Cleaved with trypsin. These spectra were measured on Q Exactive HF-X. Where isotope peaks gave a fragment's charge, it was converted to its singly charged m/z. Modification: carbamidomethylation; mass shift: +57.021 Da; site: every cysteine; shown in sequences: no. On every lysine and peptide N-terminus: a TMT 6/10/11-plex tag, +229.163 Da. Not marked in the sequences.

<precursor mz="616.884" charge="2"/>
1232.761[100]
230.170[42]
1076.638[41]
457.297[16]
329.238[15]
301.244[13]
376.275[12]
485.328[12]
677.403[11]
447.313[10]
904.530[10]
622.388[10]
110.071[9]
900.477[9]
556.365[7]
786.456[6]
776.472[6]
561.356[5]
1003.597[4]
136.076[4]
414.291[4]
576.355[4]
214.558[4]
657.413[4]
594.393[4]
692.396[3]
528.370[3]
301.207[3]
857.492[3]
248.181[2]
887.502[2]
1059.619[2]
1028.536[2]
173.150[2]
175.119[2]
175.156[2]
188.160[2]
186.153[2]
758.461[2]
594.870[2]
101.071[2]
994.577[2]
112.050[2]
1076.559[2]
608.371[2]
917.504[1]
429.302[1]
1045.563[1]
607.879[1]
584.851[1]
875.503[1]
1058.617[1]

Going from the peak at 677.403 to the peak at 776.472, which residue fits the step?
The two peaks differ by 99.069; this matches valine (V), residue mass 99.068.

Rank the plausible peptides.
VQVTEAK
Certainty: near certain
Alternative assignments: none found

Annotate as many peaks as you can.
101.07 -> immonium Q, 230.17 -> intact tag, 301.24 -> a1, 329.24 -> b1, 376.28 -> y1, 429.30 -> a2, 447.31 -> y2, 457.30 -> b2, 528.37 -> a3, 556.37 -> b3, 576.36 -> y3, 607.88 -> prec-H2O^2, 608.37 -> prec-NH3^2, 657.41 -> b4, 677.40 -> y4, 758.46 -> y5-H2O, 776.47 -> y5, 786.46 -> b5, 857.49 -> b6, 887.50 -> y6-NH3, 904.53 -> y6, 1232.76 -> prec